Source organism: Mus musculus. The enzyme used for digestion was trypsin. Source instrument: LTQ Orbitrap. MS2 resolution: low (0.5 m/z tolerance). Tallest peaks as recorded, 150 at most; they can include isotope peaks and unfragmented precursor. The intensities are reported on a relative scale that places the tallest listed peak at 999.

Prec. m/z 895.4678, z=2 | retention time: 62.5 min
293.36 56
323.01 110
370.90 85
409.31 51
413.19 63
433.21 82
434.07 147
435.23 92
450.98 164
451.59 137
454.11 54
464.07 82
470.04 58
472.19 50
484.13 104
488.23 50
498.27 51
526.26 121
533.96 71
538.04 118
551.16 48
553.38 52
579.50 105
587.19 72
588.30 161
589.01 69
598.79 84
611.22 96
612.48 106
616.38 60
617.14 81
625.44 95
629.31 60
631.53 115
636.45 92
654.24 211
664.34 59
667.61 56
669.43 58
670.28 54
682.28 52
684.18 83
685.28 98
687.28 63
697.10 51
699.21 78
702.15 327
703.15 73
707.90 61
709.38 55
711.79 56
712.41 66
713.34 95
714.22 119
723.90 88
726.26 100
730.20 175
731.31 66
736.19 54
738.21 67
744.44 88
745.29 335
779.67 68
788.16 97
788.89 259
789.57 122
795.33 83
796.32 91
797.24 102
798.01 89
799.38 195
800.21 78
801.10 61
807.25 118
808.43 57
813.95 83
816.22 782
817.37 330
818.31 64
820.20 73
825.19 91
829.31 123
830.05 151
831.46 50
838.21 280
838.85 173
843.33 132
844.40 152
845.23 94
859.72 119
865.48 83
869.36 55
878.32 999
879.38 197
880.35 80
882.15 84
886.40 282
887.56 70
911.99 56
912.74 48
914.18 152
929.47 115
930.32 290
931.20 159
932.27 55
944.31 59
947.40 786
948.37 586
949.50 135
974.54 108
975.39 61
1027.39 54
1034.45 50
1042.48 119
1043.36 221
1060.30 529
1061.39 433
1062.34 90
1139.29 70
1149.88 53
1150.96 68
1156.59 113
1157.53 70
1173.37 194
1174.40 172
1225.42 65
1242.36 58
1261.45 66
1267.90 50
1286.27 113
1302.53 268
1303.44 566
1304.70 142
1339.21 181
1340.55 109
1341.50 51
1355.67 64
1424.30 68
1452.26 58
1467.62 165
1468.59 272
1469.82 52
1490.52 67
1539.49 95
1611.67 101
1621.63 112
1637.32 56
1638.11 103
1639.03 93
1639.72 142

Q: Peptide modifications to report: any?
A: Yes. On the peptide: a heavy SILAC label on K16.

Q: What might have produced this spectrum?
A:
1) DVSSVELLMNNHQGIK(+6.02) - 0.99

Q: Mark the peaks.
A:
- 323.01: y3
- 370.90: b4-H2O
- 434.07: y4-NH3
- 450.98: y4
- 470.04: b5-H2O
- 587.19: y10^2
- 588.30: y5
- 589.01: a6
- 617.14: b6
- 684.18: y6-H2O
- 702.15: y6
- 703.15: y6 M+1
- 730.20: b7
- 731.31: b7 M+1
- 745.29: y13^2
- 816.22: y7
- 817.37: y7 M+1
- 825.19: b8-H2O
- 843.33: b8
- 886.40: parent-H2O^2
- 947.40: y8
- 948.37: y8 M+1
- 1043.36: y9-NH3
- 1060.30: y9
- 1061.39: y9 M+1
- 1173.37: y10
- 1174.40: y10 M+1
- 1302.53: y11
- 1467.62: b13

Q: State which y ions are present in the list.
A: y3, y4, y5, y6, y7, y8, y9, y10, y11 and y13.